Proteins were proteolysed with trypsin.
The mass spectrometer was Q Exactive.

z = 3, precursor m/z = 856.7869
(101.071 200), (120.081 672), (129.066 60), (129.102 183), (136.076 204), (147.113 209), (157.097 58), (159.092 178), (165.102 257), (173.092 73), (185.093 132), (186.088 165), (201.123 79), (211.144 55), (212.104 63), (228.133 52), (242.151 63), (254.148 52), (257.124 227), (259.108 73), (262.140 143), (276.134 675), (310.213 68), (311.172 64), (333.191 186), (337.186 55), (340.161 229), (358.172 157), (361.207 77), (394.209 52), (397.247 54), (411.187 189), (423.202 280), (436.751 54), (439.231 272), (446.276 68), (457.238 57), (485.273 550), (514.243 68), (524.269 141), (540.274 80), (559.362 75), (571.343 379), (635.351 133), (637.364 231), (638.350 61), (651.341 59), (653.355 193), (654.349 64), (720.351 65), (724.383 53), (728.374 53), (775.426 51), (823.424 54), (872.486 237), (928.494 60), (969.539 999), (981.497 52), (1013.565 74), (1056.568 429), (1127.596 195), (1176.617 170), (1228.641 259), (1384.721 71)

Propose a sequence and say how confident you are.
AGQTVTIWAANAGVTASPPTDLIWK 0.99

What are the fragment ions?
| m/z | ion |
|---|---|
| 969.539 | y8 |
| 485.273 | y8(2+) |
| 1056.568 | y9 |
| 439.231 | b5-H2O |
| 1228.641 | y11 |
| 872.486 | y7 |
| 340.161 | b4-H2O |
| 257.124 | b3 |
| 147.113 | y1 |
| 101.071 | a2 |
| 1127.596 | y10 |
| 653.355 | b7-H2O |
| 411.187 | int(PPTD) |
| 333.191 | y2 |
| 129.102 | y1-H2O |
| 159.092 | immonium W |
| 186.088 | int(GQ) |
| 358.172 | b4 |
| 524.269 | int(PPTDL) |
| 185.093 | int(SP) |
| 540.274 | b6-H2O |
| 201.123 | int(TV) |
| 559.362 | y4 |
| 173.092 | int(TA) |
| 446.276 | y3 |
| 654.349 | b7-NH3 |
| 928.494 | b9 |
| 129.066 | b2 |
| 157.097 | int(GV) |
| 457.238 | b5 |
| 436.751 | y7(2+) |
| 228.133 | int(AGV) |
| 775.426 | y6 |

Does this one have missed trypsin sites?
No missed cleavages.

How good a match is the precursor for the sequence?
The mass error is +0.2 ppm, as the calculated m/z is 856.7867.